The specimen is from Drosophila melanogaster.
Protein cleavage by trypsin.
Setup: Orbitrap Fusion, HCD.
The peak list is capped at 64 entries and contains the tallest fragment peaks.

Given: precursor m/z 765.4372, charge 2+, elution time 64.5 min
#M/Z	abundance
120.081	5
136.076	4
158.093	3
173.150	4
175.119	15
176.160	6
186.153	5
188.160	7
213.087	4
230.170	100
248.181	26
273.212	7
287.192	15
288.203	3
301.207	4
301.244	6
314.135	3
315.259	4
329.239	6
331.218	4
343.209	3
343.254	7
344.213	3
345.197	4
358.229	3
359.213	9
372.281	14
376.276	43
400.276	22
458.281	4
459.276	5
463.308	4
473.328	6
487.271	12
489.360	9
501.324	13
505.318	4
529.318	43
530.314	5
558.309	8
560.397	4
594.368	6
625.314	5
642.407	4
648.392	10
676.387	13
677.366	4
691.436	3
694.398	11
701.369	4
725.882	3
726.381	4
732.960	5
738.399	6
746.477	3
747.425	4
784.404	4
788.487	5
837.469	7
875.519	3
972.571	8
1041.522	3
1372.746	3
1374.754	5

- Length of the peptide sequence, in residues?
  9 residues in total.

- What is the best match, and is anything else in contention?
  (tmt)-EQAPEWALK(tmt) (confidence 99%)

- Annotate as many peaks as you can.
  376.276 y1
489.360 y2
560.397 y3
746.477 y4
875.519 y5
972.571 y6
359.213 b1
487.271 b2
558.309 b3
784.404 b5
1041.522 b7
331.218 a1
459.276 a2
530.314 a3
230.170 whole tag